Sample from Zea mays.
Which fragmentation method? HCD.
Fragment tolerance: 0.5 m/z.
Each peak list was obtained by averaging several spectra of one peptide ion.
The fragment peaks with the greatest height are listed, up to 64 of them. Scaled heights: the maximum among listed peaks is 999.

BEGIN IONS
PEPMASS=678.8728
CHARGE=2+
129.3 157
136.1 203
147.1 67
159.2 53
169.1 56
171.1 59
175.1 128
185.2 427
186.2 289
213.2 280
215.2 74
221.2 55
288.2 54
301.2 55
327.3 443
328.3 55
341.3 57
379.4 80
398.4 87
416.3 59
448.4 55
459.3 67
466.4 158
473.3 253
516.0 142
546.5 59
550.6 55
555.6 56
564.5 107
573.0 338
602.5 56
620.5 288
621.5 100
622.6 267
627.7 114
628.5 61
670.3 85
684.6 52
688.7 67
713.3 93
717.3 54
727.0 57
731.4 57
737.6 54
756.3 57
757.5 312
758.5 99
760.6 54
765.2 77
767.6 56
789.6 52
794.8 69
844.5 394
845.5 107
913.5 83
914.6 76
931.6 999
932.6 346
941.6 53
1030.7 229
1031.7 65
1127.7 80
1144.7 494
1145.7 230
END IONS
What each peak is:
175.1 y1+
288.2 y2+
416.3 y3+
473.3 y4+
620.5 y5+
757.5 y6+
379.4 y6++
844.5 y7+
931.6 y8+
466.4 y8++
1030.7 y9+
516.0 y9++
1144.7 y10+
573.0 y10++
622.6 y11++
213.2 b2+
327.3 b3+
737.6 b7+
941.6 b9+
602.5 y5-H2O+
1127.7 y10-NH3+
185.2 a2+
398.4 a4+ or y3-H2O+
913.5 y8-H2O+ or a9+
670.3 precursor-H2O++
621.5 y5+ isotope
758.5 y6+ isotope
845.5 y7+ isotope
932.6 y8+ isotope
1031.7 y9+ isotope
1145.7 y10+ isotope
Assignment: IVNVSSHFGQLR
Assignment confidence: 0.99
Calculated mass: 1355.7310 Da | Cleavages seen: 11 of 11 | Order not shown by the fragments: none